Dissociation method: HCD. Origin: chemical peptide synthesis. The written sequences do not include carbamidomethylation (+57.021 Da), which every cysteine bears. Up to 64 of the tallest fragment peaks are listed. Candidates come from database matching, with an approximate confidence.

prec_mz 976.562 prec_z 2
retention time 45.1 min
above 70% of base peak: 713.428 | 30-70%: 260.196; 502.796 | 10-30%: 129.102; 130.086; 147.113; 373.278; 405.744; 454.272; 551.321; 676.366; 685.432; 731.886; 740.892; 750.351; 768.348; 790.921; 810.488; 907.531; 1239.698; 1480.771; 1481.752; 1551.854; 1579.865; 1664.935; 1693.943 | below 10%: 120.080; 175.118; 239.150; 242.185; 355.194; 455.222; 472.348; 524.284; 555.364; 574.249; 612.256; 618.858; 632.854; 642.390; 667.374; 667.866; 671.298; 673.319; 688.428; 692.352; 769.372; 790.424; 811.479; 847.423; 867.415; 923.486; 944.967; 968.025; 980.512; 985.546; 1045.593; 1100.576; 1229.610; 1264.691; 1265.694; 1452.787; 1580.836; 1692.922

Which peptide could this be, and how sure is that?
{"VRVSLSAPPPPYSEVILK": "almost certain"}

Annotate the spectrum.
713.428 b7
260.196 y2
502.796 b10^2
129.102 y1-H2O
740.892 b14^2
454.272 b9^2
147.113 y1
810.488 b8
1480.771 b14
685.432 a7
907.531 b9
1239.698 y11
731.886 b14-H2O^2
676.366 b13^2
373.278 y3
551.321 b11^2
1579.865 b15
1664.935 a16
790.921 y15-NH3^2
1551.854 a15
130.086 y1-NH3
790.424 b15^2
642.390 b6
632.854 b12^2
1580.836 y15-NH3
1692.922 b16
667.866 b13-NH3^2
242.185 y2-H2O
1045.593 y9
671.298 internal PPPYSE
1452.787 a14
673.319 internal PPYSEV
1265.694 b12 isotope
667.374 b13-H2O^2
574.249 internal PPYSE
688.428 y6
239.150 b2-NH3
1264.691 b12
555.364 b5
472.348 y4

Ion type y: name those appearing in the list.
y1, y2, y3, y4, y6, y9 and y11.

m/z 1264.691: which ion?
The ion b12 accounts for m/z 1264.691: the first 12 residues (VRVSLSAPPPPY), charge 1+.